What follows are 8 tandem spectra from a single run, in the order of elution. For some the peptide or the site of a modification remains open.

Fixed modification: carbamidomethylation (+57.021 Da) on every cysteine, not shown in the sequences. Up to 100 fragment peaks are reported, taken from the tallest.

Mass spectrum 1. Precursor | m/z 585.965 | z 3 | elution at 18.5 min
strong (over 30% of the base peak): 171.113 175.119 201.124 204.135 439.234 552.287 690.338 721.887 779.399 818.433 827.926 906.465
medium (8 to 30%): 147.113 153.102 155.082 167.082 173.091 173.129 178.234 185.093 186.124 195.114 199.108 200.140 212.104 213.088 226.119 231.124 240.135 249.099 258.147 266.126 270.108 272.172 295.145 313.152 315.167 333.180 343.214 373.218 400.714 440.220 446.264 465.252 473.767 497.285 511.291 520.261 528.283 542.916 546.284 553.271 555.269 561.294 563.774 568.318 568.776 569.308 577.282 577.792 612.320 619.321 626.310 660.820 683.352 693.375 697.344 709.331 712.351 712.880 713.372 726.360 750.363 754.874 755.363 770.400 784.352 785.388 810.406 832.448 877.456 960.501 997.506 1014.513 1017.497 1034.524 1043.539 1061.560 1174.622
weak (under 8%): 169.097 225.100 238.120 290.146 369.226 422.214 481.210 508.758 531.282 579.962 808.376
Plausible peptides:
1. TPN(deam)GPNIDKKEDLEGK [98%]
Elemental formula: C74H122N20O29; Calculated monoisotopic mass: 1754.8687 Da; Share of listed intensity explained: 44%; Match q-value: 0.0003; Observed mass: 1754.873 Da
Fragment assignments: 147.11 (y1), 171.11 (a2), 186.12 (y2-H2O), 199.11 (b2), 204.14 (y2), 315.17 (y3-H2O), 333.18 (y3), 400.71 (y7-H2O 2+), 440.22 (internal PNID), 446.26 (y4), 465.25 (y8-NH3 2+), 473.77 (y8 2+), 481.21 (internal PN(deam)GPN), 531.28 (y9 2+), 552.29 (y15 3+), 561.29 (y5), 568.32 (internal PNIDK), 579.96 (p-H2O 3+), 690.34 (y6), 693.38 (y12 2+), 712.88 (y13-H2O 2+), 713.37 (y13-NH3 2+), 721.89 (y13 2+), 770.40 (y14-H2O 2+), 779.40 (y14 2+), 818.43 (y7), 827.93 (y15 2+), 1043.54 (y9-H2O), 1061.56 (y9)

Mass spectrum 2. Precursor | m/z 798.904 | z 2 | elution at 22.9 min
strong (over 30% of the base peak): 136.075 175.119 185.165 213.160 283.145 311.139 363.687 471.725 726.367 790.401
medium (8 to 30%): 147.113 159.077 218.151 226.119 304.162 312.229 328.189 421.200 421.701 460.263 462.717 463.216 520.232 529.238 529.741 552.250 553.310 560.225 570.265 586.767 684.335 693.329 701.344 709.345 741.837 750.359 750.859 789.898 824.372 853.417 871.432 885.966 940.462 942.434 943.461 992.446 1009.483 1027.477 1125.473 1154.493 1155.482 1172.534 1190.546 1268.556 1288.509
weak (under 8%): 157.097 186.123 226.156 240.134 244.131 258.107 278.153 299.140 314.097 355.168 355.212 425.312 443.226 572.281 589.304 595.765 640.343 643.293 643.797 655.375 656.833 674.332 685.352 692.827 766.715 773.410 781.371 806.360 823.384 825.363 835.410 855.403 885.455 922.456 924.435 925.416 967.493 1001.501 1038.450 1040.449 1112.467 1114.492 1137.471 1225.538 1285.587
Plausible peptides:
1. VLVLDDTN(deam)HERER [99%]
Elemental formula: C66H109N21O25; Calculated monoisotopic mass: 1595.7903 Da; Share of listed intensity explained: 50%; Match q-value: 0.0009; Observed mass: 1595.793 Da
Fragment assignments: 175.12 (y1), 185.17 (a2), 213.16 (b2), 304.16 (y2), 312.23 (b3), 328.19 (internal VLD), 421.20 (y6 2+), 421.70 (y6 2+ isotope), 425.31 (b4), 460.26 (y3), 462.72 (y7-H2O 2+), 463.22 (y7-NH3 2+), 471.73 (y7 2+), 520.23 (y8-H2O 2+), 529.24 (y8 2+), 529.74 (y8 2+ isotope), 552.25 (internal HERE), 572.28 (y4-NH3), 589.30 (y4), 643.29 (y10 2+), 643.80 (y10 2+ isotope), 655.38 (b6), 692.83 (y11 2+), 693.33 (y11 2+ isotope), 709.35 (y5-NH3), 726.37 (y5), 789.90 (p-H2O 2+), 790.40 (p-NH3 2+), 823.38 (y6-H2O), 824.37 (y6-NH3), 871.43 (b8), 924.44 (y7-H2O), 925.42 (y7-NH3), 942.43 (y7), 1040.45 (y8-NH3), 1154.49 (y9-H2O), 1155.48 (y9-NH3), 1268.56 (y10-NH3), 1285.59 (y10)

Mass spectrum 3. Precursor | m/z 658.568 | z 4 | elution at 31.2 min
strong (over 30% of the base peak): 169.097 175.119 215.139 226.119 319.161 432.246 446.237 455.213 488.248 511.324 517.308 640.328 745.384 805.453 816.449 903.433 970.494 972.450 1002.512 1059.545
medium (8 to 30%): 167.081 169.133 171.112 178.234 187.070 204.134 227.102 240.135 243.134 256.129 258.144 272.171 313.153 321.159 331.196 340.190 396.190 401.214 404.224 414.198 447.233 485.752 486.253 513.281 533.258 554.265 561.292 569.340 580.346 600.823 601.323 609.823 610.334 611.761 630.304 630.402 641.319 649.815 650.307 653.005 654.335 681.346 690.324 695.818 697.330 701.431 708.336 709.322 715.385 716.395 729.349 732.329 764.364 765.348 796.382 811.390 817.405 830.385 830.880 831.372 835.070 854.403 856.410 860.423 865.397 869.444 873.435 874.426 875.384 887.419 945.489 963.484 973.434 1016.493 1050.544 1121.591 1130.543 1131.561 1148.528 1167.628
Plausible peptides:
1. LEGMAFHHCHKDPVPQSGLSPER selected as M+2 [90%]
Elemental formula: C113H173N35O34S2; Calculated monoisotopic mass: 2628.2326 Da; Share of listed intensity explained: 22%; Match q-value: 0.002; Observed mass: 2630.243 Da (M+2 peak)
Fragment assignments: 175.12 (y1), 215.14 (a2), 243.13 (b2), 401.21 (y3), 485.75 (y9 2+), 486.25 (y9 2+ isotope), 488.25 (y4), 601.32 (y5), 641.32 (y12 2+), 732.33 (b12 2+), 745.38 (y7), 796.38 (y21 3+), 830.39 (b14 2+), 830.88 (b14 2+ isotope), 856.41 (y8-NH3), 873.44 (y8), 970.49 (y9)

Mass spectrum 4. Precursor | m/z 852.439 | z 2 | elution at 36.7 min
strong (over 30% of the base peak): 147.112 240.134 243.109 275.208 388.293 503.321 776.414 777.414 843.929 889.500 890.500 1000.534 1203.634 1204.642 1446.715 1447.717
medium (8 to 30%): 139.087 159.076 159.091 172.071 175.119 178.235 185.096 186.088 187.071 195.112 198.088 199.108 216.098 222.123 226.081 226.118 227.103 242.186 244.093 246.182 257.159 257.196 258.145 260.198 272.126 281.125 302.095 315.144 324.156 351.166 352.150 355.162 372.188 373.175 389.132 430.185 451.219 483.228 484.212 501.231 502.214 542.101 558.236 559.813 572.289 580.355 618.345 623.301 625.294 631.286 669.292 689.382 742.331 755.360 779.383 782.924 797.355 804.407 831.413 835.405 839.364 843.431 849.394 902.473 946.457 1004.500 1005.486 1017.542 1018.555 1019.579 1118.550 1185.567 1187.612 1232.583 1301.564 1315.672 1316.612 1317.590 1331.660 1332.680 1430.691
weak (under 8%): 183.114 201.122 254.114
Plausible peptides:
1. EKNQ(deam)WQLSADDLKK [60%]
2. EKN(deam)QWQLSADDLKK [40%]
The peaks do not settle the modification site.
Observed mass: 1702.863 Da
Fragment assignments (first sequence): 147.11 (y1), 159.09 (immonium W), 240.13 (b2-H2O), 257.20 (y2-H2O), 258.15 (b2), 275.21 (y2), 355.16 (b3-NH3), 372.19 (b3), 388.29 (y3), 389.13 (internal SADD), 501.23 (b4), 503.32 (y4), 618.35 (y5), 669.29 (b5-H2O), 689.38 (y6), 776.41 (y7), 779.38 (b13 2+), 797.36 (b6-H2O), 843.43 (p-H2O 2+), 843.93 (p-NH3 2+), 889.50 (y8), 1000.53 (y9-NH3), 1203.63 (y10), 1332.68 (y11), 1446.72 (y12), 1447.72 (y12 isotope)

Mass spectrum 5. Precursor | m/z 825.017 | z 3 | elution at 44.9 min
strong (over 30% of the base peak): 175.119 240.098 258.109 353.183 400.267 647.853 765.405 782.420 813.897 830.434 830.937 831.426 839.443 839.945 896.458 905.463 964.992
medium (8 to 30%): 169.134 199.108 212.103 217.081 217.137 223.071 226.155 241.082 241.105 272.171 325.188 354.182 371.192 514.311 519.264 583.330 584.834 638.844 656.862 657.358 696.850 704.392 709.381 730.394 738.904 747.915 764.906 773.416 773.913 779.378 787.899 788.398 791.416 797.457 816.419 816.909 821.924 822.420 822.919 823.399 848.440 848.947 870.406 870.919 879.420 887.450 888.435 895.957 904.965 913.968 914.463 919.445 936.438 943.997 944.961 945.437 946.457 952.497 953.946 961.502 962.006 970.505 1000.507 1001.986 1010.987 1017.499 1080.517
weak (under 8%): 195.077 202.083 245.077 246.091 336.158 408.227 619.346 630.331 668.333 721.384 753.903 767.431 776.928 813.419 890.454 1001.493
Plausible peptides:
1. EQLMNS(ph)SLGS(ph)GTASLRS(ph)NPKR [40%]
2. EQLMNSS(ph)LGS(ph)GTASLRS(ph)NPKR [35%]
3. EQLMNS(ph)S(ph)LGSGTASLRS(ph)NPKR [10%]
The peaks do not settle the modification site.
Observed mass: 2472.029 Da
Fragment assignments (first sequence): 175.12 (y1), 240.10 (b2-H2O), 241.08 (b2-NH3), 258.11 (b2), 353.18 (b3-H2O), 371.19 (b3), 400.27 (y3), 514.31 (y4), 519.26 (y8 2+), 583.33 (y5-H3PO4), 584.83 (y11-H3PO4 2+), 668.33 (y12-H3PO4 2+)

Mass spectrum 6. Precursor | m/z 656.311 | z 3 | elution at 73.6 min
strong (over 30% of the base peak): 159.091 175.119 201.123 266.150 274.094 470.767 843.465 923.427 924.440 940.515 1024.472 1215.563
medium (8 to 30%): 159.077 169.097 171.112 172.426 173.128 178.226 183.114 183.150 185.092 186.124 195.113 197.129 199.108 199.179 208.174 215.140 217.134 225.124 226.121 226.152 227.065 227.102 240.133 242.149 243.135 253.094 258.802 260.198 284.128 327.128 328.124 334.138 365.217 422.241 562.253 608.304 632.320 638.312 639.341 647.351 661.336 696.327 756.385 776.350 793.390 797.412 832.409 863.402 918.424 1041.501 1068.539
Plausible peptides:
1. AAQTMSTS(ph)APPPVGSLSQR selected as M+1 [30%]
2. AAQT(ph)MSTSAPPPVGSLSQR selected as M+1 [10%]
3. AAQTMS(ph)TSAPPPVGSLSQR selected as M+1 [5%]
The peaks do not settle the modification site.
Observed mass: 1965.911 Da (M+1 peak)
Fragment assignments (first sequence): 175.12 (y1), 266.15 (internal APP), 422.24 (y8 2+), 470.77 (y9 2+), 638.31 (y12 2+), 647.35 (y6), 843.47 (y8), 940.52 (y9)

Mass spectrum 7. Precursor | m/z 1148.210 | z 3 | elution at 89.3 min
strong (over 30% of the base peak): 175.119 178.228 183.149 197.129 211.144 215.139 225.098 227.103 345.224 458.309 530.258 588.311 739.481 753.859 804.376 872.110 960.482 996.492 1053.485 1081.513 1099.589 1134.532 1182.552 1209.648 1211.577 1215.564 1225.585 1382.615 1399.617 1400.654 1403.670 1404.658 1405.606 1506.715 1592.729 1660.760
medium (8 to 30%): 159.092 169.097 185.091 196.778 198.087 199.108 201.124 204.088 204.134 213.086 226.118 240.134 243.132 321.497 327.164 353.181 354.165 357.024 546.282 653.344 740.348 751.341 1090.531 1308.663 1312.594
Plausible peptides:
1. SHPSLSTTNQQMSPIIQSVGSTS(ph)SS(ph)PALLGIR selected as M+1 [20%]
2. SHPSLSTTNQQMSPIIQSVGST(ph)SSS(ph)PALLGIR selected as M+1 [15%]
3. SHPSLSTTNQQMSPIIQSVGSTSS(ph)S(ph)PALLGIR selected as M+1 [15%]
4. SHPSLSTTNQQMSPIIQSVGS(ph)TSSS(ph)PALLGIR selected as M+1 [10%]
The peaks do not settle the modification site.
Observed mass: 3441.608 Da (M+1 peak)
Fragment assignments (first sequence): 175.12 (y1), 225.10 (b2), 345.22 (y3), 458.31 (y4), 739.48 (y7), 1053.49 (b10), 1312.59 (b12), 1399.62 (b13), 1405.61 (y13), 1592.73 (b15-NH3)

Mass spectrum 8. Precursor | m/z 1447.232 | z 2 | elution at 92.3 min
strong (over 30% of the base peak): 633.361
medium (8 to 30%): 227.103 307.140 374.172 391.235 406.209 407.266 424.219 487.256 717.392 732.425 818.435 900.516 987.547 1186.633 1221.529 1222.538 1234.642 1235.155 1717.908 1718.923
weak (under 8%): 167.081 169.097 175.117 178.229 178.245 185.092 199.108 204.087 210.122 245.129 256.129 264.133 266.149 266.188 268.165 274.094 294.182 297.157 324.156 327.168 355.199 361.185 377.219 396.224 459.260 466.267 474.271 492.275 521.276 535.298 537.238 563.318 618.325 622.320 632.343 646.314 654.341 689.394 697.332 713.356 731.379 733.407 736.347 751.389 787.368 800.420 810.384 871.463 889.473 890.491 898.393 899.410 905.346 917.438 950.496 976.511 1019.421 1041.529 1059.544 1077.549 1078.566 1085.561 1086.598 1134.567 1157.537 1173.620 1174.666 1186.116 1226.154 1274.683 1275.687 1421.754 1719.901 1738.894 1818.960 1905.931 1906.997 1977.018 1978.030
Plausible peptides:
1. VSAS(ph)PPPVTASTPAQFTSVSPAVPEFLK selected as M+1 [85%]
2. VS(ph)ASPPPVTASTPAQFTSVSPAVPEFLK selected as M+1 [15%]
The peaks do not settle the modification site.
Elemental formula: C129H203N30O43P; Calculated monoisotopic mass: 2891.4358 Da; Share of listed intensity explained: 63%; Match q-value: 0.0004; Observed mass: 2892.449 Da (M+1 peak)
Fragment assignments (first sequence): 167.08 (internal SP-H2O), 169.10 (b2-H2O), 185.09 (internal SP), 199.11 (internal TP), 227.10 (internal PE), 256.13 (internal SPA), 268.17 (internal PAV), 294.18 (internal PPV), 297.16 (internal PAQ), 327.17 (b4-H3PO4), 374.17 (internal PEF), 391.24 (internal PPPV), 407.27 (y3), 424.22 (b5-H3PO4), 466.27 (internal PPVTA), 487.26 (internal PEFL), 492.28 (internal PPPVT), 521.28 (b6-H3PO4), 563.32 (internal PPPVTA), 618.33 (b7-H3PO4), 633.36 (y5), 717.39 (b8-H3PO4), 732.43 (y6), 818.44 (b9-H3PO4), 889.47 (b10-H3PO4), 898.39 (b9-H2O), 900.52 (y8), 976.51 (b11-H3PO4), 987.55 (y9), 1077.55 (b12-H3PO4), 1086.60 (y10), 1157.54 (b12-H2O), 1186.12 (y23 2+), 1226.15 (y24-NH3 2+), 1234.64 (y24 2+), 1235.16 (y24 2+ isotope), 1274.68 (y12), 1275.69 (y12 isotope), 1421.75 (y13), 1717.91 (y16), 1718.92 (y16 isotope), 1818.96 (y17), 1905.93 (b19), 1977.02 (y19), 1978.03 (y19 isotope)

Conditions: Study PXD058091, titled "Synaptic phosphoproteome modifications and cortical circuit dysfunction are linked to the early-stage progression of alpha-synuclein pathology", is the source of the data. The sample material stems from Mus musculus. Sample conditions: strain: C57; material: sensorimotor cortex homogenate; treatment: alpha-synuclein preformed fibrils; time: 3 months post-injection; extract: phosphopeptide enrichment (PolyMAC). Enzyme used for proteolysis: trypsin. The instrument was Orbitrap Fusion Lumos, and the fragmentation method was HCD.